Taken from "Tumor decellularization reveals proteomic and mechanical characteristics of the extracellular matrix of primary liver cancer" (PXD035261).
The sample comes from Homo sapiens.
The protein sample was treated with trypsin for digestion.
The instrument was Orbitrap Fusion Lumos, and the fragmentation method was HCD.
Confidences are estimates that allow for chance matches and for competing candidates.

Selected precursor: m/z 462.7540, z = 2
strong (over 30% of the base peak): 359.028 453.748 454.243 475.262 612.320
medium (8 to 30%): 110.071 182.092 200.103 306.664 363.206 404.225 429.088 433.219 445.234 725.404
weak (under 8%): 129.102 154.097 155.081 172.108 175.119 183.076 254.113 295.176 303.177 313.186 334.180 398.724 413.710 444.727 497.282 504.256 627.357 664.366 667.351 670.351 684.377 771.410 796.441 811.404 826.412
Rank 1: QALHATGAR
Certainty: 99%
Modified residues: none; Chemical formula: C38H65N15O12; Share of listed intensity explained: 75%; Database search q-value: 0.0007; Order not fixed by the main ion series: G7-A8
Assigned peaks:
y1: 175.12
y3: 303.18
y4: 404.23
y5: 475.26
y6: 612.32
y6++: 306.66
y7: 725.40
y7++: 363.21
y8: 796.44
y8++: 398.72
b2: 200.10
b3: 313.19
b2-H2O: 182.09
b2-NH3: 183.08
b3-H2O: 295.18
b4-NH3: 433.22
b5-NH3: 504.26
a2: 172.11
parent-H2O++: 453.75
parent-NH3++: 454.24
imm(H): 110.07